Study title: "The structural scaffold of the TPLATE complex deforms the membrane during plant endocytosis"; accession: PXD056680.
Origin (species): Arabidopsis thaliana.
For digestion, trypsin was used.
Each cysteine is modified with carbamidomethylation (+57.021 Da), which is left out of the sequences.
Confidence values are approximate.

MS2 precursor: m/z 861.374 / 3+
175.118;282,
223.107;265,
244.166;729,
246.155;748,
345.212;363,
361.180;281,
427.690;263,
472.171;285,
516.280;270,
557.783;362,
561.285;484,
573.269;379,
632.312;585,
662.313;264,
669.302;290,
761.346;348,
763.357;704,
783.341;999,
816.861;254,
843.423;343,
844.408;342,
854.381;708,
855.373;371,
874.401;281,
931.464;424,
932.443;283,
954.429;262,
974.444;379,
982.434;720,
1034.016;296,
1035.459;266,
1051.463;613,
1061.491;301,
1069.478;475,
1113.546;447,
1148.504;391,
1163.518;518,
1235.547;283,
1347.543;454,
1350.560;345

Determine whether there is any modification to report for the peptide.
No modification to report.

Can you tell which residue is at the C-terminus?
Lysine (K)

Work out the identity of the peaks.
y2 244.166 | y3 345.212 | b7 2+ 427.690 | y5 561.285 | b5 669.302 | b6 783.341 | b7 854.381 | precursor-H2O 3+ 855.373 | y9 974.444 | b8 982.434 | b9-H2O 1051.463 | y10 1061.491 | b9 1069.478 | y11 1148.504 | y12 1235.547 | b11 1347.543 | y13 1350.560

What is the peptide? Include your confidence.
1) RYDSFNAQSYDSSSNNNASETPK, probability 99%

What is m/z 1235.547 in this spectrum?
For m/z 1235.547, the assignment is y12: the last 12 residues (SSSNNNASETPK), charge 1+.

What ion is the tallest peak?
The peak at m/z 783.341 comes from b6, that is, the first 6 residues (RYDSFN), charge 1+.

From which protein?
Calcium-binding EF hand family protein (AN1_LOCUS2300, A0A654ECX6), residues 1172 to 1194; it is shared, with other genes numbering 4.

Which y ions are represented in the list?
y2, y3, y5, y9, y10, y11, y12 and y13.